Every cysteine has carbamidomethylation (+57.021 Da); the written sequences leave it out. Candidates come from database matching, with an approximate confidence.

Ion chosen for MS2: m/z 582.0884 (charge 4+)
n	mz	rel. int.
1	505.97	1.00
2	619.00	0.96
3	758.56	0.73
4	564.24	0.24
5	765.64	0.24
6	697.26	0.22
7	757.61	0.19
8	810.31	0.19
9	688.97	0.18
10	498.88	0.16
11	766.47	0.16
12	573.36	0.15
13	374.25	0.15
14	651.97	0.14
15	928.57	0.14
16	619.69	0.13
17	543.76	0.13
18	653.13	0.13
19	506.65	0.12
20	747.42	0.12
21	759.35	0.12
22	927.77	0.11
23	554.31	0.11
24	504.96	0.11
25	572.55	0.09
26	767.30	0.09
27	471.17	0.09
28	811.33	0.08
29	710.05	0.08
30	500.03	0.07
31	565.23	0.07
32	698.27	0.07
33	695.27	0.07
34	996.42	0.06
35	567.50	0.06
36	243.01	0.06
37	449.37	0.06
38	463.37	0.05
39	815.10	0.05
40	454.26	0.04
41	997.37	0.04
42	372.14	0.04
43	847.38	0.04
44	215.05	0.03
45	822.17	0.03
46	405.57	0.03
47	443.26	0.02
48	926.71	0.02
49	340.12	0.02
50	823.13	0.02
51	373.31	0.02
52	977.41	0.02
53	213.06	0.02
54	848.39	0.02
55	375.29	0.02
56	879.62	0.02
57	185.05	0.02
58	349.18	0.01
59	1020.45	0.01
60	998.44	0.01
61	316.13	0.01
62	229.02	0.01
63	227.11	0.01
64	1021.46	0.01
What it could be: {"IEEVPELPLVVEDK(+4)VEGYK(+4)K(+4)": "firm, 99%"}
PTMs: a SILAC label on K14, a SILAC label on K19 and a SILAC label on K20
Molecular formula: C106H161[2H]12N23O34
Monoisotopic mass: 2324.3269 Da
Precursor error: -1.0 ppm
Intensity explained: 53%
Bond coverage: 8 of 19
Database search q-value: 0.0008
Organism: Homo sapiens
Order not fixed by the main ion series: I1-E2, P5-E6, L9-V11, E12-V15, E16-K20
Ions assigned: 505.97 -> y13+++ | 619.00 -> y16+++ | 758.56 -> y13++ | 697.26 -> b6 | 810.31 -> b7 | 543.76 -> y14+++ | 554.31 -> y9++ | 471.17 -> b4 | 811.33 -> b7 iso1 | 710.05 -> y12++ | 698.27 -> b6 iso1 | 695.27 -> y18+++ | 243.01 -> b2 | 815.10 -> y14++ | 372.14 -> b3 | 847.38 -> b15++ | 215.05 -> a2 | 443.26 -> a4

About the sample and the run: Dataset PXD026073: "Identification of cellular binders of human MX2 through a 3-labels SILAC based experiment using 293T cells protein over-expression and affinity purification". Sample source (organism): Homo sapiens. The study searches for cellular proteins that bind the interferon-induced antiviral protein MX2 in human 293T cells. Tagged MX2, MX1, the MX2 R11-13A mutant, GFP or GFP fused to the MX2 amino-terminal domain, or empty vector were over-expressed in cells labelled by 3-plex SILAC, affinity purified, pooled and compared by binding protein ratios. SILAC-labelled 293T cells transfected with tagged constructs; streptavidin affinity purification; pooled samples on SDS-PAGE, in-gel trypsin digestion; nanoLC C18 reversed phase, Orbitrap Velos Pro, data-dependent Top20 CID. Experimental condition: strain: 293T; material: cell lysate; extract: streptavidin affinity purification. Proteolytic enzyme: trypsin. The mass spectrometer used for acquisition was LTQ Orbitrap Velos. Low-resolution MS/MS; allow 0.5 m/z on fragment masses.